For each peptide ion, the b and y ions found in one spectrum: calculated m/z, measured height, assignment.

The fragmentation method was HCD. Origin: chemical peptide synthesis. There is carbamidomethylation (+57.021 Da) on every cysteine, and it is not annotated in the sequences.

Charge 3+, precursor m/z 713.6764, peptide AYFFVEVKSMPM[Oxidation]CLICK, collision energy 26
m=147.113 i=18 = y1
m=235.108 i=40 = b2
m=307.143 i=11 = y2
m=382.176 i=26 = b3
m=420.228 i=4 = y3
m=469.219 i=32 = y7^2
m=529.245 i=5 = b4
m=628.313 i=4 = b5
m=642.303 i=11 = y10^2
m=691.837 i=25 = y11^2
m=693.342 i=11 = y5
m=756.358 i=49 = y12^2
m=805.892 i=89 = y13^2
m=879.427 i=100 = y14^2
m=937.430 i=34 = y7
m=952.961 i=98 = y15^2
m=1071.551 i=5 = b9
m=1155.503 i=14 = y9
m=1283.598 i=4 = y10

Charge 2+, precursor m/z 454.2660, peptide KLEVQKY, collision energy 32
m=182.081 i=39 = y1
m=242.186 i=35 = b2
m=310.176 i=78 = y2
m=371.229 i=30 = b3
m=438.235 i=22 = y3
m=470.297 i=9 = b4
m=537.303 i=26 = y4
m=598.356 i=9 = b5
m=666.346 i=100 = y5
m=726.451 i=9 = b6

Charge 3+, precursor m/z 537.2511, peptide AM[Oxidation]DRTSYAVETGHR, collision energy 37
m=156.593 i=1 = y2^2
m=175.119 i=38 = y1
m=235.627 i=6 = y4^2
m=296.131 i=2 = b5^2
m=312.178 i=7 = y2
m=349.683 i=3 = y6^2
m=369.199 i=29 = y3
m=421.179 i=2 = b7^2
m=456.698 i=3 = b8^2
m=470.247 i=73 = y4
m=490.208 i=3 = b4
m=591.255 i=3 = b5
m=599.290 i=100 = y5
m=678.288 i=25 = b6
m=696.337 i=5 = y12^2
m=698.358 i=44 = y6
m=769.395 i=20 = y7
m=841.351 i=34 = b7
m=912.388 i=58 = b8
m=932.458 i=3 = y8
m=1011.456 i=8 = b9

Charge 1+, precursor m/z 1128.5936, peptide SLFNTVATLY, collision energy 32
m=182.081 i=3 = y1
m=201.123 i=52 = b2
m=295.165 i=12 = y2
m=348.192 i=45 = b3
m=396.213 i=3 = y3
m=462.235 i=51 = b4
m=467.250 i=5 = y4
m=563.282 i=100 = b5
m=566.318 i=2 = y5
m=662.351 i=35 = b6
m=733.388 i=12 = b7
m=834.436 i=8 = b8
m=947.520 i=3 = b9

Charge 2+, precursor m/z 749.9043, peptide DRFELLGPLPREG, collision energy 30
m=272.135 i=7 = b2
m=458.236 i=7 = y4
m=548.246 i=8 = b4
m=647.867 i=8 = b11^2
m=661.330 i=3 = b5
m=668.373 i=7 = y6
m=692.391 i=100 = y12^2
m=712.388 i=7 = b12^2
m=725.394 i=18 = y7
m=774.414 i=6 = b6
m=831.436 i=5 = b7
m=838.478 i=10 = y8
m=951.562 i=9 = y9
m=1041.573 i=13 = b9
m=1080.605 i=4 = y10
m=1227.673 i=8 = y11

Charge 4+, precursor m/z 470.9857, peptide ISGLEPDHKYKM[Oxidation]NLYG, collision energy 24
m=201.123 i=22 = b2
m=239.103 i=20 = y2
m=258.145 i=16 = b3
m=371.229 i=4 = b4
m=461.224 i=9 = y11^3
m=500.271 i=2 = b5
m=504.238 i=2 = y12^3
m=510.585 i=6 = b13^3
m=516.763 i=2 = y8^2
m=541.933 i=8 = y13^3
m=548.280 i=4 = b14^3
m=560.940 i=32 = y14^3
m=585.292 i=9 = y9^2
m=589.951 i=100 = y15^3
m=602.635 i=1 = b15^3
m=642.806 i=3 = y10^2
m=691.332 i=62 = y11^2
m=708.353 i=2 = b12^2
m=755.853 i=23 = y12^2
m=765.375 i=22 = b13^2
m=812.395 i=8 = y13^2
m=821.917 i=1 = b14^2
m=840.906 i=4 = y14^2

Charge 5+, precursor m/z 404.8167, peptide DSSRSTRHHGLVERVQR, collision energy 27
m=175.119 i=21 = y1
m=279.677 i=10 = y4^2
m=300.519 i=3 = y7^3
m=303.178 i=5 = y2
m=344.198 i=17 = y5^2
m=355.504 i=12 = b9^3
m=365.212 i=97 = y9^3
m=374.511 i=22 = b10^3
m=393.733 i=97 = y6^2
m=395.694 i=21 = b7^2
m=402.246 i=7 = y3
m=410.899 i=7 = y10^3
m=412.206 i=7 = b11^3
m=450.275 i=47 = y7^2
m=464.223 i=64 = b8^2
m=478.785 i=100 = y8^2
m=525.626 i=9 = y13^3
m=532.753 i=17 = b9^2
m=561.263 i=12 = b10^2
m=617.805 i=5 = b11^2
m=790.380 i=7 = b7

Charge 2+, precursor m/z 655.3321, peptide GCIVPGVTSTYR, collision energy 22
m=218.059 i=11 = b2
m=331.143 i=40 = b3
m=430.212 i=27 = b4
m=440.730 i=10 = y8^2
m=490.264 i=6 = y9^2
m=527.265 i=1 = b5
m=627.310 i=3 = y5
m=683.354 i=2 = b7
m=783.400 i=2 = y7
m=880.452 i=100 = y8
m=979.521 i=10 = y9
m=1092.605 i=5 = y10

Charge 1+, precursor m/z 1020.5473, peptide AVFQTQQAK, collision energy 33
m=147.113 i=7 = y1
m=171.113 i=20 = b2
m=218.150 i=10 = y2
m=318.181 i=31 = b3
m=346.208 i=45 = y3
m=446.240 i=35 = b4
m=474.267 i=43 = y4
m=547.287 i=43 = b5
m=575.315 i=100 = y5
m=675.346 i=26 = b6
m=703.373 i=32 = y6
m=803.405 i=19 = b7
m=850.442 i=57 = y7
m=874.442 i=16 = b8
m=949.510 i=4 = y8